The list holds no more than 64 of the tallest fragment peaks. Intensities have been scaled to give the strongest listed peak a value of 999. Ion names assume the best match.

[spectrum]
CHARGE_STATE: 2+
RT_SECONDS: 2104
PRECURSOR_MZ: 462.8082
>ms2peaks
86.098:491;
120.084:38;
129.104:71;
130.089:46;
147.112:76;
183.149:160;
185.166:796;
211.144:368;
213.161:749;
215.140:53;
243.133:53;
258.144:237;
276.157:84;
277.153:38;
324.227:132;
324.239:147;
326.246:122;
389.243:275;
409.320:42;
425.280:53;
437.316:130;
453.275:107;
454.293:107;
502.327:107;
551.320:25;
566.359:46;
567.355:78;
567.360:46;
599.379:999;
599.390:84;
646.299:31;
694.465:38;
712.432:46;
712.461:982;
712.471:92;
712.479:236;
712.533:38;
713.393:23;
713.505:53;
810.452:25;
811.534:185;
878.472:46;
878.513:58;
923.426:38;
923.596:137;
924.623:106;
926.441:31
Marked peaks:
y(1) 147.112
y(2) 276.157
y(3) 389.243
y(4) 502.327
y(5) 599.379
y(6) 712.461
y(7) 811.534
b(2) 213.161
b(3) 326.246
y(1)-H2O 129.104
y(1)-NH3 130.089
y(2)-H2O 258.144
a(2) 185.166
p 924.623
int(LP-CO) 183.149
int(LP) 211.144
int(IE-CO) 215.140
int(IE) 243.133
int(LPII) 437.316
int(PIIE) 453.275
imm(L/I) 86.098
Matches:
1. LVLPIIEK: 0.99
Mods: none | Precursor mass error: -4.0 ppm | Intensity explained: 78% | Bonds covered: 7 of 7 | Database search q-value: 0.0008 | Precursor neutral mass: 923.602 Da

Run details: Sample species: Schistosoma haematobium. First in-depth proteomic characterisation of Schistosoma haematobium extracts that interact with the host: adult excretory/secretory products, adult tegument, egg excretory/secretory products and soluble egg antigens. Adult ES, tegument and egg ES were fractionated by OFFGEL electrophoresis into 24 fractions per replicate, while soluble egg antigen samples were digested in solution; numbers of replicates differ between extracts. Experimental condition: run type: fraction series; strain: Egyptian strain; extract: OFFGEL fraction, trypsin digest; fraction: 11. Digestion was done with trypsin. Spectra from TripleTOF 5600.